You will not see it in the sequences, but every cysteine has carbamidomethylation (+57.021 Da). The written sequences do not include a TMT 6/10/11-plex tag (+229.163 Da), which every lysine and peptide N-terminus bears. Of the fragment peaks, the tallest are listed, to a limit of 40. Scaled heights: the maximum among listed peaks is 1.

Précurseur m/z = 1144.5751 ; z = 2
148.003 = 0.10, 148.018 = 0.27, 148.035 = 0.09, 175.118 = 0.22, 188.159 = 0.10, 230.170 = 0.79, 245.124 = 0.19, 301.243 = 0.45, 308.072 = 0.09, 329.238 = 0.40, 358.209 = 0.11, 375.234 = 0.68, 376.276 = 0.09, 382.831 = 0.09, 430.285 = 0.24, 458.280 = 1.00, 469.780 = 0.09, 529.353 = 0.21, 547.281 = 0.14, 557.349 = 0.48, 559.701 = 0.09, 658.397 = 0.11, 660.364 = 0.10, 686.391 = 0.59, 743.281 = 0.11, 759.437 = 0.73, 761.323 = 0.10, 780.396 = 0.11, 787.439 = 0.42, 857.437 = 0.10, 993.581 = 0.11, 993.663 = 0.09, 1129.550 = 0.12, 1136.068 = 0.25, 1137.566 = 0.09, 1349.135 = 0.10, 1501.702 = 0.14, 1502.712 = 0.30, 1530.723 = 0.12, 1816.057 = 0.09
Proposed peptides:
* VEVETPEENTGDVIGDLSR (0.99)
Mods: only the fixed ones
Chemical formula: C93[13C]4H159N24[15N]O38
Calculated mass: 2287.1382 Da
Error: -1.1 ppm
Explained intensity: 77%
Backbone bonds with an ion: 10 of 18
Observed mass: 2287.136 Da
Peak identities:
175.118 → y1
230.170 → whole tag
245.124 → y2-NH3
301.243 → a1
329.238 → b1
358.209 → y3-NH3
375.234 → y3
430.285 → a2
458.280 → b2
529.353 → a3
547.281 → y5
557.349 → b3
658.397 → a4
660.364 → y6
686.391 → b4
759.437 → y7
787.439 → b5
857.437 → y8-NH3
1129.550 → y11-NH3
1136.068 → prec-NH3^2
1501.702 → y14

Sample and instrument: The peptides result from digestion with trypsin. Source instrument: Orbitrap Fusion Lumos.